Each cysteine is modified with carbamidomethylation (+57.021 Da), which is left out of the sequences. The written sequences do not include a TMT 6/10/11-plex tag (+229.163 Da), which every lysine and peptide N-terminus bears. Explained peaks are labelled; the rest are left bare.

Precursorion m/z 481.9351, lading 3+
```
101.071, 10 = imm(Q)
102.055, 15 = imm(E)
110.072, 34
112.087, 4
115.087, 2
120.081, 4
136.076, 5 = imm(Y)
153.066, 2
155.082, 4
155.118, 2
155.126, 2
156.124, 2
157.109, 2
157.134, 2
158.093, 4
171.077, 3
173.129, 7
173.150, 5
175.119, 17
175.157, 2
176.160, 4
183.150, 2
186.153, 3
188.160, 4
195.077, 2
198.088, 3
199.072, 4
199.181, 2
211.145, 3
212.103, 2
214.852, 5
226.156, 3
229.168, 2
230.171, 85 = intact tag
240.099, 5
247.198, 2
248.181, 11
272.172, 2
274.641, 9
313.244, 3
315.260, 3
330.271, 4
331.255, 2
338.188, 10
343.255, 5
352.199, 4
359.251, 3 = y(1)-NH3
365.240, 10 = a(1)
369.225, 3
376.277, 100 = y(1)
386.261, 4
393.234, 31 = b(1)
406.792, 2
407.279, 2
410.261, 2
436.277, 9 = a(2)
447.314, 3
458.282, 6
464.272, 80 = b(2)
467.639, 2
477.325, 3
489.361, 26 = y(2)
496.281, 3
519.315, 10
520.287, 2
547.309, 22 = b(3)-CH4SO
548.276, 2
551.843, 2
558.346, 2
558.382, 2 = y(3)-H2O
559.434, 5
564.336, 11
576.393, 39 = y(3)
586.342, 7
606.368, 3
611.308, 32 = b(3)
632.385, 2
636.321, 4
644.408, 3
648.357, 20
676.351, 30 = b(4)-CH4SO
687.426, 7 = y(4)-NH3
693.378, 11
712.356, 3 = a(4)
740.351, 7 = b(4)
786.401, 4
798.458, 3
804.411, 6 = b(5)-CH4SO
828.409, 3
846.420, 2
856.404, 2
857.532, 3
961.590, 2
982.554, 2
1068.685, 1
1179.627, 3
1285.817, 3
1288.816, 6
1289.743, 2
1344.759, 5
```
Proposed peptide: YAM[+15.9949]EQSIK
Match confidence: 99%
Modified residues: oxidation on M3
Calculated monoisotopic mass: 1442.7845 Da
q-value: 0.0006
Organism: Homo sapiens
Observed mass: 1442.783 Da
Order not shown by the fragments: none

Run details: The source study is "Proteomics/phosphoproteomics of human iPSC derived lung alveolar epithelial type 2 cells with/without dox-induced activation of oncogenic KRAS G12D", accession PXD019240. The biological source of the sample is Homo sapiens. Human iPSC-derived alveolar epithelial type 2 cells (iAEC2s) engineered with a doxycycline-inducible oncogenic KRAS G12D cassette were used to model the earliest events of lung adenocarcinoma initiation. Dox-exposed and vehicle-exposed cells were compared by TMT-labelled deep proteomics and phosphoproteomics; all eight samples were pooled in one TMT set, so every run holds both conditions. Sample conditions: strain: iPSC line with NKX2-1 GFP and SFTPC tdTomato reporters; material: iPSC-derived alveolar epithelial type 2 cells; genotype: doxycycline-inducible KRAS G12D in AAVS1; extract: whole proteome; tmt mix: doxycycline vs vehicle. Enzymatic digestion was performed using trypsin. For these measurements the instrument was Q Exactive HF-X. Note that fragments of known charge are reported as if singly charged.